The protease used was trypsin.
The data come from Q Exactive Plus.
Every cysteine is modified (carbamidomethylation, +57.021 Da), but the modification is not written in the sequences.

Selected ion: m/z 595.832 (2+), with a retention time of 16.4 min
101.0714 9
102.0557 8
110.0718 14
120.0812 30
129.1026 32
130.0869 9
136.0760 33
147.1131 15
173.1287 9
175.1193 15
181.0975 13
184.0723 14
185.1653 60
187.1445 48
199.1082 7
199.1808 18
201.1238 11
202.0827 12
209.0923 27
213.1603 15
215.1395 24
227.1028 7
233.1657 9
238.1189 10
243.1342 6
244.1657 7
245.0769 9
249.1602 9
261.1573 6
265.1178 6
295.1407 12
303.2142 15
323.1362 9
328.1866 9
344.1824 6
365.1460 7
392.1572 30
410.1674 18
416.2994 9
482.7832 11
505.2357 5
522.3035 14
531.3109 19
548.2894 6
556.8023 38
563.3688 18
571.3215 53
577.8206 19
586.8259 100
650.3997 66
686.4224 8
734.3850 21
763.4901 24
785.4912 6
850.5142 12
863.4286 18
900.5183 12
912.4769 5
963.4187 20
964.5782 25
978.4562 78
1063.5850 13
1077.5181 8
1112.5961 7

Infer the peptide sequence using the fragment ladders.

The precursor m/z of 595.832 at charge 2+ translates to a neutral mass of 1189.649 Da.

y series (read from the C-terminus; start 19.018, water plus a proton):
y1 147.1131: +128.0953 = K
y2 303.2142: +156.1011 = R
y3 416.2994: +113.0852 = L/I
y4 563.3688: +147.0694 = F
y5 650.3997: +87.0309 = S
y6 763.4901: +113.0904 = L/I
y7 850.5142: +87.0241 = S
Spacing between the final y ion and MH+: 340.14 = a gap, left open

What the steps support is {340.14}SLSFLRK; they leave the rest open. I and L are not distinguished.

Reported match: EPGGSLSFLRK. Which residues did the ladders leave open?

Gap 340.14 -> EPGG (340.138)
Its calculated mass is 1189.646 Da, and the precursor gives 1189.649.

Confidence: 0.99
Peak annotations: a1 at 102.0557; immonium F at 120.0812; y1-18 at 129.1026; y1-17 at 130.0869; y1 at 147.1131; int GGS-18 at 184.0723; a2 at 199.1082; int GGS at 202.0827; b2-18 at 209.0923; b2 at 227.1028; y2 at 303.2142; b4-18 at 323.1362; b5-18 at 410.1674; y3 at 416.2994; y9(2+) at 482.7832; y10-18(2+) at 522.3035; y10(2+) at 531.3109; y4 at 563.3688; parent-18(2+) at 586.8259; y5 at 650.3997; y6 at 763.4901; y7 at 850.5142